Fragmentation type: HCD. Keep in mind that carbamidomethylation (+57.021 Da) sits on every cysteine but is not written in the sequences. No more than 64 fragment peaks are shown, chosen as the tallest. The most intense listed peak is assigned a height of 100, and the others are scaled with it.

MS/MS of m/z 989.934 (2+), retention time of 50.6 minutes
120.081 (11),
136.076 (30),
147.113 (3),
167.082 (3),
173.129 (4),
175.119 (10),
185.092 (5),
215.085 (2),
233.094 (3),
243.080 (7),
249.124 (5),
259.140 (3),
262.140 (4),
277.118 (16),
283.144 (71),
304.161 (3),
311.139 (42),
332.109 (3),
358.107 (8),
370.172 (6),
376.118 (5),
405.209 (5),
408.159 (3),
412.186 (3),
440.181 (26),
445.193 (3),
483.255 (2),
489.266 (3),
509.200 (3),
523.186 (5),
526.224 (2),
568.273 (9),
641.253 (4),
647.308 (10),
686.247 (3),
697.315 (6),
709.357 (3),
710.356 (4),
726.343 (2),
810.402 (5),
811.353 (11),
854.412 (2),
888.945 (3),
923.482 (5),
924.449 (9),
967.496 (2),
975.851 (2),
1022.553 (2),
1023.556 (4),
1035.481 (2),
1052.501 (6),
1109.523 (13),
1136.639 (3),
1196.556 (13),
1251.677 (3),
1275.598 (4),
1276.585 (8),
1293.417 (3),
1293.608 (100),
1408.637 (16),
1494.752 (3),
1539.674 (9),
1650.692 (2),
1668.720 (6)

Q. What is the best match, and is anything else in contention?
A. YFEMDPSGQLNEYTER (probable, 90%)

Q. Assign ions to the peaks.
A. Imm-F 120.081; Imm-Y 136.076; int PS-H2O 167.082; y1 175.119; int PS 185.092; int FE-CO 249.124; int FE 277.118; a2 283.144; y2 304.161; b2 311.139; int EMD-H2O 358.107; int PSGQ 370.172; int EMD 376.118; y3 405.209; int FEM 408.159; a3 412.186; b3 440.181; int PSGQL 483.255; int FEMD 523.186; y4 568.273; y11++ 647.308; b5 686.247; y5 697.315; y6 811.353; y7 924.449; y8-NH3 1035.481; y8 1052.501; y9 1109.523; y10 1196.556; y11-H2O 1275.598; y11-NH3 1276.585; y11 1293.608; y12 1408.637; y13 1539.674; y14 1668.720

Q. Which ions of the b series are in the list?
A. b2, b3 and b5.